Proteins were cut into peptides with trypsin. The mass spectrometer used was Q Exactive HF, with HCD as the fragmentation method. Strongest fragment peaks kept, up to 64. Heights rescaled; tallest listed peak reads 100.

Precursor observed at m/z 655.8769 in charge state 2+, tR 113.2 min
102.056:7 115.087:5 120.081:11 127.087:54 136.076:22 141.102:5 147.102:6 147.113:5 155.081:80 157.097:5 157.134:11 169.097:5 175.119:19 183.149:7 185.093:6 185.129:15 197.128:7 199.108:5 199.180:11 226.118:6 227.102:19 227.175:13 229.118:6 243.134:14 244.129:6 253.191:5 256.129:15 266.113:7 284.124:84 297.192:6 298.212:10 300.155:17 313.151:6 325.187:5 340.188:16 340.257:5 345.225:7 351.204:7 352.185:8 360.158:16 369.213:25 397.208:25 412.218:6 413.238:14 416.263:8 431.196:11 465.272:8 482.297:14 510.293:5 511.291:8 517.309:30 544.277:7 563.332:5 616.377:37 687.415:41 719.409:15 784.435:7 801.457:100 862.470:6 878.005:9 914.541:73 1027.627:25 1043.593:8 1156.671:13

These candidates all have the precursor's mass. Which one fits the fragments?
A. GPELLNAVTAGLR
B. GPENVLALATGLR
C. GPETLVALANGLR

(A)
Count the b and y ions that match: 14 for A, 7 for B and 6 for C.

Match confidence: secure
Assigned peaks:
immonium E: 102.06
a2: 127.09
b2: 155.08
y1: 175.12
int(PE-CO): 199.11
int(LL-CO): 199.18
int(PE): 227.10
int(LL): 227.18
int(EL): 243.13
a3: 256.13
b3-H2O: 266.11
b3: 284.12
int(PEL): 340.19
y3: 345.23
a4: 369.21
b4: 397.21
y4: 416.26
a5: 482.30
b5: 510.29
y5: 517.31
y6: 616.38
y7: 687.42
y8-NH3: 784.44
y8: 801.46
y9: 914.54
y10: 1027.63
y11: 1156.67